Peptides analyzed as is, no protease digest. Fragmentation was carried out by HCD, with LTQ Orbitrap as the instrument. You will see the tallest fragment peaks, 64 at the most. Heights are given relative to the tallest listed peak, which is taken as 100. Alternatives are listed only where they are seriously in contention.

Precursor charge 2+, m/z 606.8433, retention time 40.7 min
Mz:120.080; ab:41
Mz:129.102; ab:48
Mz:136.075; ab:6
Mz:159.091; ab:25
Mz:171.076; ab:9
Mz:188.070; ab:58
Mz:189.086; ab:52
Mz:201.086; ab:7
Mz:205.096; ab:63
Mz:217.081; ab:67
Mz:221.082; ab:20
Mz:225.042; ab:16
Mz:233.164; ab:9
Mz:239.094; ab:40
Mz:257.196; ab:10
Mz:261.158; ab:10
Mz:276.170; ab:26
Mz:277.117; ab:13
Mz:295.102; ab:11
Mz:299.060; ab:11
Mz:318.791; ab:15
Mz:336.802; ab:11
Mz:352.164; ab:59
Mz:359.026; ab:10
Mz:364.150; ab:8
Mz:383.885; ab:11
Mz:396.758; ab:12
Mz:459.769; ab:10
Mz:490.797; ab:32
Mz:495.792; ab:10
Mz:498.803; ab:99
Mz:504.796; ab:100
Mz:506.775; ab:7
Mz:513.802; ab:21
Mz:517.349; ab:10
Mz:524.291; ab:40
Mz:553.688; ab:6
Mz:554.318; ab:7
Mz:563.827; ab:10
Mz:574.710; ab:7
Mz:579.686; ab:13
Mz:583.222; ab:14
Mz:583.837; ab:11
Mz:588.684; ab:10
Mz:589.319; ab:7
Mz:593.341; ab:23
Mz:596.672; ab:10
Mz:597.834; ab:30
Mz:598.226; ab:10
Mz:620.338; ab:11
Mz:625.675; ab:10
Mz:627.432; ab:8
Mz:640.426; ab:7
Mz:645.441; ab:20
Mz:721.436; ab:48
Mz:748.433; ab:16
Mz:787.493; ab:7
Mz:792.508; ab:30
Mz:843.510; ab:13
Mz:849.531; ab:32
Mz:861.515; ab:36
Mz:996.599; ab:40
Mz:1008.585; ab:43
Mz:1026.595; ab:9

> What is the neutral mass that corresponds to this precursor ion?
The calculation (m/z − 1.00728) × 2 returns 1211.672 Da.

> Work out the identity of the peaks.
120.080: Imm-F, 159.091: Imm-W, 189.086: a2, 205.096: y1, 217.081: b2, 233.164: LF-CO internal, 257.196: KK internal, 261.158: LF internal, 276.170: FK internal, 277.117: EF internal, 352.164: y2, 364.150: b3, 495.792: b8-H2O^2, 498.803: y7^2, 504.796: b8^2, 517.349: KKLF internal, 554.318: y8-H2O^2, 593.341: y4, 597.834: prec-H2O^2, 620.338: b5, 721.436: y5, 748.433: b6, 843.510: b7-H2O, 849.531: y6, 861.515: b7, 996.599: y7, 1008.585: b8

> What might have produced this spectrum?
- SEFKKKLFW (0.99)

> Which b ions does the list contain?
b2, b3, b5, b6, b7 and b8.